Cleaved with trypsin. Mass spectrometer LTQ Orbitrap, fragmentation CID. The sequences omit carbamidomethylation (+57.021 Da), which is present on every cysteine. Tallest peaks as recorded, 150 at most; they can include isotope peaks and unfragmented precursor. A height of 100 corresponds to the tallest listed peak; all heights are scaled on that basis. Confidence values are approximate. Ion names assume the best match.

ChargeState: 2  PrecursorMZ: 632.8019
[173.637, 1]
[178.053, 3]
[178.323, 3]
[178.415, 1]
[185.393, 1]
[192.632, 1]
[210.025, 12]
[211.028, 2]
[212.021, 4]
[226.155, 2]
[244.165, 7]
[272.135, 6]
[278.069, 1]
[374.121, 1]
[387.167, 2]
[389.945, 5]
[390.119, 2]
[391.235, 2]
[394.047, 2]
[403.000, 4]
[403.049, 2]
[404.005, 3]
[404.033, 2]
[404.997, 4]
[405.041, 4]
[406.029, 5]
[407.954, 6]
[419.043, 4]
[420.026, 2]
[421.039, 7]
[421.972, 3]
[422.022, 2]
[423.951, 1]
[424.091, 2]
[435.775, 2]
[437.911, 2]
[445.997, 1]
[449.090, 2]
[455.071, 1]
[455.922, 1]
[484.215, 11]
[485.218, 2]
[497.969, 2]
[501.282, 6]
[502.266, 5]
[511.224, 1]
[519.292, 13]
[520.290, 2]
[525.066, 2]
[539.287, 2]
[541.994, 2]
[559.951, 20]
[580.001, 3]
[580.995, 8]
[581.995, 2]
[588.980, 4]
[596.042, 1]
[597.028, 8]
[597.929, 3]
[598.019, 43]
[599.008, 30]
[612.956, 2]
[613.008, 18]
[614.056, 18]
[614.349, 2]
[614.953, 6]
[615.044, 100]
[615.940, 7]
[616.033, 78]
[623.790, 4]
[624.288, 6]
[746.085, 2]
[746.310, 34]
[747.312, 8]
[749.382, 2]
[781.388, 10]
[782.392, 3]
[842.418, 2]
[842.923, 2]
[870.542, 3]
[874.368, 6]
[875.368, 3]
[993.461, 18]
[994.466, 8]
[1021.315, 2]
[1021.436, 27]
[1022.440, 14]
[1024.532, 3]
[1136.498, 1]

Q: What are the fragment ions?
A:
y2 +PK	244.165
y3 +F	391.235
y4 +Q	519.292
y6 +FD	781.388
y8 +PD	993.461
b2 +RD	272.135
b4 +PD	484.215
b6 +FD	746.310
b7 +Q	874.368
b8 +F	1021.436
b8²⁺	511.224
y2-H2O	226.155
y4-H2O	501.282
y4-NH3	502.266
precursor-H2O²⁺	623.790
precursor-NH3²⁺	624.288
b4 isotope	485.218
y4 isotope	520.290
b6 isotope	747.312
y6 isotope	782.392
b7 isotope	875.368
y8 isotope	994.466
b8 isotope	1022.440

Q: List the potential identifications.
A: RDPDFDQFPK
Conf.: 0.99

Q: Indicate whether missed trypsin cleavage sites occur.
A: After R1; 1 in total.

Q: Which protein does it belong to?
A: 1,4-dihydroxy-2-naphthoyl-CoA synthase (menB, Q99V48), residues 262 to 271.

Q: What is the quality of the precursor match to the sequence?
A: Calculated m/z: 632.8015; error: +0.7 ppm.

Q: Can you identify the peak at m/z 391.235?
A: The annotation at m/z 391.235 is y3, which stands for the last 3 residues (FPK), charge 1+.